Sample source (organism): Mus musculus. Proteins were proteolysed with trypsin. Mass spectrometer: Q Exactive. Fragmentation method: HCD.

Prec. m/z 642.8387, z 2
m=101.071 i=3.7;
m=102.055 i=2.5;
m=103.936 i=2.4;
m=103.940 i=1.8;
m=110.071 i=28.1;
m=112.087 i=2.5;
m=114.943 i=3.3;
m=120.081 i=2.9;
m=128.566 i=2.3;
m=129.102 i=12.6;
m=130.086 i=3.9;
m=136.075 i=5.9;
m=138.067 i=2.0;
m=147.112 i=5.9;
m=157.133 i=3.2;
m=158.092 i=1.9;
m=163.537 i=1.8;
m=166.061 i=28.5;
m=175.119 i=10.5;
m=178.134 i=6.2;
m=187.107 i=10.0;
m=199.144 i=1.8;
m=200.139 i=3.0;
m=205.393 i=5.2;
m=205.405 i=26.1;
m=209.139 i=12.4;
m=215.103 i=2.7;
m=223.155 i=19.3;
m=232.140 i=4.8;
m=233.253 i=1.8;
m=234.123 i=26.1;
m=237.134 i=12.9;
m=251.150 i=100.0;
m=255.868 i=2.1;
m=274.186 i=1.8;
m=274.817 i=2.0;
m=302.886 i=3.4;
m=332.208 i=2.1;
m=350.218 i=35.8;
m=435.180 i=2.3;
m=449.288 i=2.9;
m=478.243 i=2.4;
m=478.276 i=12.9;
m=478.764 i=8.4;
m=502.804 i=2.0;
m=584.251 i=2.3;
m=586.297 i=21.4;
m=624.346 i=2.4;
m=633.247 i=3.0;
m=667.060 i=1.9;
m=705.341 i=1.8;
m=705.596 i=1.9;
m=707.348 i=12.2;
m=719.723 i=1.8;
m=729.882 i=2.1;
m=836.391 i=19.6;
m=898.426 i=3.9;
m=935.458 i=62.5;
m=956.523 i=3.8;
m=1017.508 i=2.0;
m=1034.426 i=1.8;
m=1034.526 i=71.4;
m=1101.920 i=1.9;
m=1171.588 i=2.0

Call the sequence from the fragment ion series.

Converting the precursor at m/z 642.8387 (2+) to neutral mass gives 1283.663 Da.

Reading from the C-terminal end, the y series starts at water plus a proton (19.018):
y1 175.119: +156.101 = R
y2 232.140: +57.021 = G
y4 478.276: +246.136 = possibly F + V
y6 707.348: +229.072 = possibly D + N
y7 836.391: +129.043 = E
y8 935.458: +99.067 = V
y9 1034.526: +99.068 = V
y10 1171.588: +137.062 = H
Intact peptide (MH+) less the final y ion: 113.08 = L/I

Reading from the N-terminal end, the b series starts at a proton (1.007):
b2 251.150: +250.143 = possibly H + L/I
b3 350.218: +99.068 = V
b4 449.288: +99.070 = V

From these steps alone: LHVVE[229.072 Da][246.136 Da]GR. Mass does not tell L from I, so L stands for either.

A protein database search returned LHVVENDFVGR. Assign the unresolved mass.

229.072: ND, 229.070 by calculation
246.136: FV, 246.137 by calculation
Whole peptide: calculated 1283.662 Da, measured 1283.663.

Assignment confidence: confident, 99%
Explained peaks: 102.06 (imm. E), 110.07 (imm. H), 112.09 (imm. R-NH3), 120.08 (imm. F), 158.09 (y1-NH3), 175.12 (y1), 199.14 (int(VV)), 209.14 (int(HV-CO)), 223.16 (a2), 232.14 (y2), 237.13 (int(HV)), 251.15 (b2), 332.21 (b3-H2O), 350.22 (b3), 449.29 (b4), 478.28 (y4), 586.30 (y10++), 707.35 (y6), 836.39 (y7), 935.46 (y8), 1017.51 (y9-NH3), 1034.53 (y9), 1171.59 (y10)